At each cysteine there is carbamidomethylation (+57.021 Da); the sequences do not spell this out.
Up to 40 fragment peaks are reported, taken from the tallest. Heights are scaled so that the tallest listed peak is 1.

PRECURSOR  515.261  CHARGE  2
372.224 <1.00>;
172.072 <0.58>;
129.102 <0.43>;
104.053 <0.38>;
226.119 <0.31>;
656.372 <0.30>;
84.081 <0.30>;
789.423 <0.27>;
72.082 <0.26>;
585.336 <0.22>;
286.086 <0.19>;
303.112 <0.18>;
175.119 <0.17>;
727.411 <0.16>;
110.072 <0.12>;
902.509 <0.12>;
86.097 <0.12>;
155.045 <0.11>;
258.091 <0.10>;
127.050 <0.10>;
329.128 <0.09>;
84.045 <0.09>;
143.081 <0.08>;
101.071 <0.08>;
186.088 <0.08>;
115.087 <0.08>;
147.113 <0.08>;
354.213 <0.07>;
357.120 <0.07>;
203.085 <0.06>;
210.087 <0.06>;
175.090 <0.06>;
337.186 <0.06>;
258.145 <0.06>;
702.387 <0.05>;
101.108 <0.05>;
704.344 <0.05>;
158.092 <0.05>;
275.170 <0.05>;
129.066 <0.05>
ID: GNMAAGGVPQK
Assignment confidence: very high
Runners-up: -
Mods: none
Chemical formula: C42H72N14O14S
Calculated mass: 1028.5073 Da
Intensity explained: 80%
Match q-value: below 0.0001
Protein match: Glutathione synthetase (gshB, Q1DGC3)
Order taken from the database: G1-N2, G6-V8
Fragment assignments:
147.113 y1
275.170 y2
372.224 y3
585.336 y6
656.372 y7
727.411 y8
172.072 b2
303.112 b3
129.102 y1-H2O
258.145 y2-NH3
354.213 y3-H2O
155.045 b2-NH3
286.086 b3-NH3
357.120 b4-NH3
115.087 int. AA-CO
129.066 int. AG
143.081 int. AA
175.090 int. MA-CO
186.088 int. AGG
203.085 int. MA
226.119 int. PQ
72.082 immonium V
84.045 immonium Q-NH3
84.081 immonium K-NH3
101.071 immonium Q
101.108 immonium K
104.053 immonium M

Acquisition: Sample organism: Myxococcus xanthus DK 1622. The study asks how PilY1 and four minor pilins contribute to type IVa pilus extension in Myxococcus xanthus. Label-free proteomics was used on whole-cell extracts of cells grown on CTT agar and on pull-downs of tagged PilY1.3 or PilW3 against tagged GFP controls, to find interaction partners within the pilus machine. Conditions of this sample: strain: DK1622 derivative. Proteolytic enzyme: trypsin. Acquisition instrument: Q Exactive.